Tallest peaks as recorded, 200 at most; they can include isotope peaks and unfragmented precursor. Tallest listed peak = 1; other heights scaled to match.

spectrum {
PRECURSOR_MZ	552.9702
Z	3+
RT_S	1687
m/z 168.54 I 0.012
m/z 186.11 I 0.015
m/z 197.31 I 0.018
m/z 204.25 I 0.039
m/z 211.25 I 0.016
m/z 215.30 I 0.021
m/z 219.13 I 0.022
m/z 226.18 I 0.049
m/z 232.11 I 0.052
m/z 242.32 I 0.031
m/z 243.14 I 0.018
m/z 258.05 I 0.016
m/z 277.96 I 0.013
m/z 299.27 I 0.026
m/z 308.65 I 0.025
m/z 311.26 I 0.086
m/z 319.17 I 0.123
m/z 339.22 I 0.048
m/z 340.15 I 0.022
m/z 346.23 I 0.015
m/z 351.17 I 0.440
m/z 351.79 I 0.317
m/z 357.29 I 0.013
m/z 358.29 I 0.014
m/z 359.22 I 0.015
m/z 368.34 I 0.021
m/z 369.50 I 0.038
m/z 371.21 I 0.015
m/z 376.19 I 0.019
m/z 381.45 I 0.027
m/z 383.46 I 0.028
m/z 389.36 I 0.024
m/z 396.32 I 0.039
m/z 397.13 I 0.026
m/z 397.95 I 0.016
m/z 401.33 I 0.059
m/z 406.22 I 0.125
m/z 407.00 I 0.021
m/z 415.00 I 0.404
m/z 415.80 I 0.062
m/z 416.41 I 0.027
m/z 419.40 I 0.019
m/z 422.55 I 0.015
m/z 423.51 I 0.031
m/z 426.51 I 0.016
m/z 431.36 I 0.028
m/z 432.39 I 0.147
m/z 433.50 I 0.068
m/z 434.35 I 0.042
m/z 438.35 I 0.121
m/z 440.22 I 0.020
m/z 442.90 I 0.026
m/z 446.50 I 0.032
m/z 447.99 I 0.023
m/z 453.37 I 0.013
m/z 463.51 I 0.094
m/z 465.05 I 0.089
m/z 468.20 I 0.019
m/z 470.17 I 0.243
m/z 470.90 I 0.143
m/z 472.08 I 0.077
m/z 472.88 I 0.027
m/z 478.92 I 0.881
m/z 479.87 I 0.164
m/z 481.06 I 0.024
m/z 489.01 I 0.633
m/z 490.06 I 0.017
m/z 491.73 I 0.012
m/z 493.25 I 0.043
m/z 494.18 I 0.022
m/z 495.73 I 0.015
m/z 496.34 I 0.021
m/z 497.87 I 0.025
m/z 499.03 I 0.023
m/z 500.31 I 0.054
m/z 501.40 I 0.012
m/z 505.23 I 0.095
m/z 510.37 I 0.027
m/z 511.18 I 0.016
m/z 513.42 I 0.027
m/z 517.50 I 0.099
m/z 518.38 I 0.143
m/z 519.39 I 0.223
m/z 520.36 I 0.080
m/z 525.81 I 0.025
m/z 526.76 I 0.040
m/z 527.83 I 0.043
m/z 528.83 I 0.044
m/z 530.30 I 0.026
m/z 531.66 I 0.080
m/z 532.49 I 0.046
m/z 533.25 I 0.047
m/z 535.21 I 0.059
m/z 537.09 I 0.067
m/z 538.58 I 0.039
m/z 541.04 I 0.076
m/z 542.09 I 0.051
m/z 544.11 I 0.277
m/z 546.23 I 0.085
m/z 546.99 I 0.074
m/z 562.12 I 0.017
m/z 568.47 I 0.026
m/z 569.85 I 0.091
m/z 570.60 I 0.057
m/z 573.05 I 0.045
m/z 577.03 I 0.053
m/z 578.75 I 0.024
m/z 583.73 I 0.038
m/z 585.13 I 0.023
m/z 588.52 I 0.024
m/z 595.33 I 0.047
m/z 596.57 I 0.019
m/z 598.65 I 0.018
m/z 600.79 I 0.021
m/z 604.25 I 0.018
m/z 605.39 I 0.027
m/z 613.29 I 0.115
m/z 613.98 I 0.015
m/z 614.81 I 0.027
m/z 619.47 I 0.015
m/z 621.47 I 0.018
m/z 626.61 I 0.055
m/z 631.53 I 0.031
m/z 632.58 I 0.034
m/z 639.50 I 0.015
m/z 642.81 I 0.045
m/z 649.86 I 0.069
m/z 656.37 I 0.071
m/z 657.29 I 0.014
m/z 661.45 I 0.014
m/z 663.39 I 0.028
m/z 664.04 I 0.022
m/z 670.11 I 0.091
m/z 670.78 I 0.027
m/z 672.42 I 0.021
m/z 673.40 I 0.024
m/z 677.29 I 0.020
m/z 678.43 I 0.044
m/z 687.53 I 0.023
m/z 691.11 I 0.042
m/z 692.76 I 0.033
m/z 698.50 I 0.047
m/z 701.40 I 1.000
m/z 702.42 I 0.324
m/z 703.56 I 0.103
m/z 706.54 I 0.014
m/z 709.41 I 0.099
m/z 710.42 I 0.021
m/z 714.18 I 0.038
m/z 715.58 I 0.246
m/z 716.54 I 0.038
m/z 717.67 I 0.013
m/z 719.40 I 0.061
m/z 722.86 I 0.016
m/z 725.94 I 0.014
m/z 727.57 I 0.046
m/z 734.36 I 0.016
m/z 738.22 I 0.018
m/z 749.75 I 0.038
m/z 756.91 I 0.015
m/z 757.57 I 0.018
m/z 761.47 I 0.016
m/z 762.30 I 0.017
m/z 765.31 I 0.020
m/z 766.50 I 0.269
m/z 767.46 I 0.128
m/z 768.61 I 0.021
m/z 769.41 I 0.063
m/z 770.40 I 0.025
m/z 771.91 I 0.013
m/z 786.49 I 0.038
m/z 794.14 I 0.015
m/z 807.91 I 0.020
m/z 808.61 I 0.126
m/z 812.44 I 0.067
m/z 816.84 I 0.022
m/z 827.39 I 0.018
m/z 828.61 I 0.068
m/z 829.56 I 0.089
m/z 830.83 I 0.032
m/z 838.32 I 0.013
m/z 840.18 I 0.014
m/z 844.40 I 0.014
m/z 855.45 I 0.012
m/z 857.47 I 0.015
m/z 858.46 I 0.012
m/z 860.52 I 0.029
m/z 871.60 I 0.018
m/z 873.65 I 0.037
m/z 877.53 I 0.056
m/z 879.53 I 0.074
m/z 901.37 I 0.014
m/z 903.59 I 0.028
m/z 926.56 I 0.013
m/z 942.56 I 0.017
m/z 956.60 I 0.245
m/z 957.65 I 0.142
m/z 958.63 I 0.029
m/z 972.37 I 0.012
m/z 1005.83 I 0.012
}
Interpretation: KYNLPVLQPVGEDGK - secure
Mods: none
Molecular formula: C75H121N19O23
Error: +0.3 ppm
Explained intensity: 38%
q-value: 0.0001
Protein: Isoleucine--tRNA ligase (ileS, A0AAC9W1N0)
Location: 334-348
Protein's organism: Eubacterium limosum
Assigned peaks: 204.25 -> y2; 319.17 -> y3; 351.17 -> y7++; 406.22 -> b3; 415.00 -> b7++; 478.92 -> b8++; 505.23 -> y5; 518.38 -> b9-H2O++; 519.39 -> b4; 520.36 -> b4 iso1; 569.85 -> y11++; 670.11 -> b12++; 701.40 -> y7; 702.42 -> y7 iso1; 715.58 -> b6; 716.54 -> b6 iso1; 828.61 -> b7; 829.56 -> y8; 956.60 -> b8; 957.65 -> b8 iso1

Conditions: The sample under study is from Eubacterium limosum. The peptides result from digestion with trypsin. Instrument of acquisition: Orbitrap Fusion. MS2 resolution: low (0.5 m/z tolerance).